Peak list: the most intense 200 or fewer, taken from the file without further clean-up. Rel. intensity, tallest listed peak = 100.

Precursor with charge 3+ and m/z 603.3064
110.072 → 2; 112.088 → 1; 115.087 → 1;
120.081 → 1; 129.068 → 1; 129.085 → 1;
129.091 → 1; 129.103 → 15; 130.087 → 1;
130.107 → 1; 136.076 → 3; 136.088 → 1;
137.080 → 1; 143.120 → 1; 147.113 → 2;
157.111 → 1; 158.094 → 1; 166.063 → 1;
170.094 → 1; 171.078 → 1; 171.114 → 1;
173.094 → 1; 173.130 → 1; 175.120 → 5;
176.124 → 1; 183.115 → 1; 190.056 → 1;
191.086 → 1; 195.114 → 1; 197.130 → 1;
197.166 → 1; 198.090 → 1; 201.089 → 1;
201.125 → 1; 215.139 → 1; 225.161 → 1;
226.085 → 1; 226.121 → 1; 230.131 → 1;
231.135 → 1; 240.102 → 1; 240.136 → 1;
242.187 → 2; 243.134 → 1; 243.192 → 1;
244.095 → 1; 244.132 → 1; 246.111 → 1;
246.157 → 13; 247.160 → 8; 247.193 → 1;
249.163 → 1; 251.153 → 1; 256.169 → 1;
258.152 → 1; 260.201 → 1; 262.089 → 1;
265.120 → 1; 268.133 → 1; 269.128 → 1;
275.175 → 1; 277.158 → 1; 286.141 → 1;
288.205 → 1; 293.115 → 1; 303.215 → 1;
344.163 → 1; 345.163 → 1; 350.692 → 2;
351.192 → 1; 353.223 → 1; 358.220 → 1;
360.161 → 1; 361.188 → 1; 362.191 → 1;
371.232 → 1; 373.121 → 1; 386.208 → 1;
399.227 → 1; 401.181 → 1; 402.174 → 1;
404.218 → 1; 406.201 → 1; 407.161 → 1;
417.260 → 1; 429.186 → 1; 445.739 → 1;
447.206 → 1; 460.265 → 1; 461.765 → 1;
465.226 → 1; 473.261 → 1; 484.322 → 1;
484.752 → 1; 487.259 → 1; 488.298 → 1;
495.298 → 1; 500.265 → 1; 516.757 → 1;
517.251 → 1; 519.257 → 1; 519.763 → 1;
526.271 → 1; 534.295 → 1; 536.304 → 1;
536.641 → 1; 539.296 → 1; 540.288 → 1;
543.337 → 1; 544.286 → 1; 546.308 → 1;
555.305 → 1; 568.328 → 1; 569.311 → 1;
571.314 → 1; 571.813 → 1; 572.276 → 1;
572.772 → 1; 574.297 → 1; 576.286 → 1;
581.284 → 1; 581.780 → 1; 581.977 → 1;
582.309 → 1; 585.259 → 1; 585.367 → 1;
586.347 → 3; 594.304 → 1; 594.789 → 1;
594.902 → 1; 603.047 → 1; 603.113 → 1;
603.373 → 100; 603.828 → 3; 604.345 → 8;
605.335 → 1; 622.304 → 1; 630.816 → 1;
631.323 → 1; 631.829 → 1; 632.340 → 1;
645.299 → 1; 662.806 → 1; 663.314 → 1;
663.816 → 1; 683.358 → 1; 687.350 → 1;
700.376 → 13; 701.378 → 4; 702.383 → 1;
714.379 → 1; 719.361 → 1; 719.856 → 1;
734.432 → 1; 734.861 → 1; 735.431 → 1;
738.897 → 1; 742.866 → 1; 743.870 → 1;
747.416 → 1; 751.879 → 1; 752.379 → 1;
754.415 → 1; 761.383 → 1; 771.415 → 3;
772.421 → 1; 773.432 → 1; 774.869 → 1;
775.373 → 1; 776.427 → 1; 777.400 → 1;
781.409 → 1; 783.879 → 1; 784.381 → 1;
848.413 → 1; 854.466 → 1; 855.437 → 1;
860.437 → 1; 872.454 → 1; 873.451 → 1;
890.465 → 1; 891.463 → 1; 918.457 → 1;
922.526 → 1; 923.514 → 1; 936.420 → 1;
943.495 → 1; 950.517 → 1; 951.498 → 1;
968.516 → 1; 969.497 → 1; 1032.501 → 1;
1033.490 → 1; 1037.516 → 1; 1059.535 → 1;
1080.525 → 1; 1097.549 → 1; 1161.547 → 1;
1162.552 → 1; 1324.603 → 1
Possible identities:
- LKEIYENM(+15.99)APGENKR (prob. 99%)
PTMs: oxidation on M8
Calculated mass: 1806.8934 Da
Intensity explained: 22%
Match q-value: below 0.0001
Identified fragments:
  700.38 y(6)
  175.12 y(1)
  701.38 y(6) iso1
  136.08 imm Y
  771.42 y(7)
  350.69 y(6)²⁺
  242.19 b(2)
  371.23 b(3)
  890.47 b(7)
  662.81 y(11)²⁺
  351.19 y(6)²⁺ iso1
  683.36 y(6)-NH3
  702.38 y(6) iso2
  772.42 y(7) iso1
  386.21 y(7)²⁺
  1032.50 y(9)
  663.31 y(11)²⁺ iso1
  417.26 y(3)
  891.46 b(7) iso1
  783.88 y(13)²⁺
  176.12 y(1) iso1
  158.09 y(1)-NH3
  784.38 y(13)²⁺ iso1
  407.16 int. YEN
  776.43 b(6)
  484.32 b(4)
  516.76 y(9)²⁺
  594.79 b(10)-NH3²⁺
  918.46 y(8)
  594.30 b(10)-H2O²⁺
  873.45 b(7)-NH3
  445.74 b(7)²⁺
  546.31 y(4)
  663.82 y(11)²⁺ iso2
  581.28 y(10)²⁺
  225.16 b(2)-NH3
  775.37 y(13)-NH3²⁺
  719.86 y(12)²⁺ iso1
  687.35 y(12)-CH4SO²⁺
  243.19 b(2) iso1
  1161.55 y(10)
  406.20 int. EIY
  112.09 imm R-NH3
  572.77 y(10)-NH3²⁺
  1162.55 y(10) iso1
  226.12 int. APG
  872.45 b(7)-H2O
  353.22 b(3)-H2O
  572.28 y(10)-H2O²⁺
  157.11 y(1)-H2O
  1037.52 b(8)
  519.26 b(8)²⁺
  519.76 b(8)²⁺ iso1
  1097.55 y(10)-CH4SO
  534.30 int. KEIY
  581.98 prec-CH4SO³⁺
  582.31 prec-CH4SO³⁺ iso1
  484.75 y(9)-CH4SO²⁺
  719.36 y(12)²⁺
  137.08 imm Y iso1
  303.22 y(2)
  1324.60 y(11)
  774.87 y(13)-H2O²⁺

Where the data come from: Sampled organism(s): Homo sapiens. Experimental condition: material: integrin adhesion complexes from keratinocytes; time: 72 h culture; extract: DTBP-crosslinked integrin adhesion complex isolation, in-gel trypsin digestion. Digestion: trypsin. MS used: Q Exactive HF.